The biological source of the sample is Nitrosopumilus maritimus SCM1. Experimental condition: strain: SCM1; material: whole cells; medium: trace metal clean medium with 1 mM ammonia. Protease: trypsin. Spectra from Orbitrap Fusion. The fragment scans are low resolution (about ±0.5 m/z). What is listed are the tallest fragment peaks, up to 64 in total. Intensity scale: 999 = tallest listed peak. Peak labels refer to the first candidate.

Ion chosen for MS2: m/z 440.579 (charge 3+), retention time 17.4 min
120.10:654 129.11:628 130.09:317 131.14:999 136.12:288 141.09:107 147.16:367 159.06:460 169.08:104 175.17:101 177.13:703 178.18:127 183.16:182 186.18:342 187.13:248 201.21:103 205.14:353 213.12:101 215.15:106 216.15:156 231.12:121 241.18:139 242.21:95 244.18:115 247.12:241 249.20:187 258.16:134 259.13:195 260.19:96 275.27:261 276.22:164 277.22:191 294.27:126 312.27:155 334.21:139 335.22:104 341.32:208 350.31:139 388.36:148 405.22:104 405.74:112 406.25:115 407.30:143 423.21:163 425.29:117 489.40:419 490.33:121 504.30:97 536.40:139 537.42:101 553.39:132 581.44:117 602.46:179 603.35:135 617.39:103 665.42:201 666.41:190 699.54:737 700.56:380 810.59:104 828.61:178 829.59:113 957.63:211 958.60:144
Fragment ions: 147.16: y1 +K, 275.27: y2 +K, 388.36: y3 +I, 489.40: y4 +T, 602.46: y5 +I, 699.54: y6 +P, 350.31: y6++, 828.61: y7 +E, 957.63: y8 +E, 581.44: y10++ +GF, 159.06: b2 +SA, 216.15: b3 +G, 129.11: y1-H2O, 141.09: b2-H2O, 131.14: a2, 120.10: F immonium, 490.33: y4 isotope, 700.56: y6 isotope, 829.59: y7 isotope, 958.60: y8 isotope
ID: SAGFEEPITIKK (99%)
PTMs: none; Chemical formula: C60H98N14O19; Bond coverage: 10 of 11; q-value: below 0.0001; From protein: NAD kinase (nadK, A9A5D7); Observed mass: 1318.715 Da; Order taken from the database: S1-A2